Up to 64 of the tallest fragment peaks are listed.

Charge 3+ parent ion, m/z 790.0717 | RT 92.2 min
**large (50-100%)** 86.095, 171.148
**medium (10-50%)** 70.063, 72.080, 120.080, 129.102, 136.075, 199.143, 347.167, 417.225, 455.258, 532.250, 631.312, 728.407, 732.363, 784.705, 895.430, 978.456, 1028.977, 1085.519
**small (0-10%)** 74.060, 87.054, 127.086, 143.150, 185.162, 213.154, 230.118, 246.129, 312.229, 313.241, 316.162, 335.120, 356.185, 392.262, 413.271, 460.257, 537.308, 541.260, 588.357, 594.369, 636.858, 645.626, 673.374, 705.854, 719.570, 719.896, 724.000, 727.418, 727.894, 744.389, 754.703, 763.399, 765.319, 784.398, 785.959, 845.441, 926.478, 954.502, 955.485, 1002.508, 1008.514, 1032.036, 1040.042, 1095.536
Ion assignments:
- y4, 417.23
- y5, 532.25
- y6, 631.31
- y6++, 316.16
- y7, 732.36
- y8, 895.43
- y9, 1008.51
- y10, 1095.54
- y13++, 705.85
- y18++, 926.48
- y21++, 1040.04
- b4, 347.17
- b5, 460.26
- b8, 673.37
- b9, 744.39
- b10, 845.44
- y20-H2O++, 1002.51
- precursor-NH3+++, 784.40
- immonium V, 72.08
- immonium T, 74.06
- immonium L/I, 86.10
- immonium F, 120.08
- immonium Y, 136.08
Sequences that fit:
#1 AAFGLGVGATILN[+0.9840]SSLYTVDGGQR - leaning, 75%
#2 AAFGLGVGATILNSSLYTVDGGQR at M+1 - doubtful, 5%
Protein match: Prohibitin (L484_017655, W9S8G3)
Neutral mass: 2367.193 Da

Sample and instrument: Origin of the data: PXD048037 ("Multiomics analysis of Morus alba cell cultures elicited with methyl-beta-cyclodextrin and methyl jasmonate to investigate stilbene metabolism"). Sample origin: Morus alba. Conditions of this sample: material: suspension culture cells; extract: total protein, phenol extraction, tryptic digest. Digestion of the proteins employed trypsin. Tandem mass spectra were obtained on 6550 iFunnel Q-TOF LC/MS by means of CID fragmentation.